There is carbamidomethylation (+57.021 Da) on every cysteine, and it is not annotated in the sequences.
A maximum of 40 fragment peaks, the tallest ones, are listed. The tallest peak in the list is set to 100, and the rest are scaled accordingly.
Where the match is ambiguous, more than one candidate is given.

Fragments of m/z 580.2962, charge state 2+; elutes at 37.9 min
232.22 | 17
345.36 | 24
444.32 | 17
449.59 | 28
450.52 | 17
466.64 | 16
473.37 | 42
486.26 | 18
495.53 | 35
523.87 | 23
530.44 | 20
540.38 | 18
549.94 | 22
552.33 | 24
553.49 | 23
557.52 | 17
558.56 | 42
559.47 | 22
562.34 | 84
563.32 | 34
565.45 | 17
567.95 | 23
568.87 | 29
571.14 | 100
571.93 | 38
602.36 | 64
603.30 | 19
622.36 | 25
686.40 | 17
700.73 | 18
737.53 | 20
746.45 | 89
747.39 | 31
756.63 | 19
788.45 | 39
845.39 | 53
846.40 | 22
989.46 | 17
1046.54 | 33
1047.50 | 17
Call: IGGSGWEQLGR
ID confidence: very strong, 99%
Mods: none
Formula: C50H78N16O16
Share of listed intensity explained: 46%
Bonds covered: 8 of 10
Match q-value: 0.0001
Observed mass: 1158.578 Da
Order not fixed by the main ion series: G3-S4, G10-R11
Interpreted peaks:
232.22,y2
345.36,y3
473.37,y4
495.53,y9 2+
523.87,y10 2+
540.38,b6-H2O
558.56,b6
571.14,parent-H2O 2+
602.36,y5
603.30,y5 isotope
788.45,y6
845.39,y7
846.40,y7 isotope
989.46,y9
1046.54,y10
1047.50,y10 isotope

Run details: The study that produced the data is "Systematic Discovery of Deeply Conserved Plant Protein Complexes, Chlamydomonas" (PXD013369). Sample origin: Chlamydomonas reinhardtii. Recorded for this sample: run type: fraction series; material: whole cells; fraction: 50. Digestion: trypsin. The method of fragmentation was CID. Expect fragment mass errors of up to 0.5 m/z.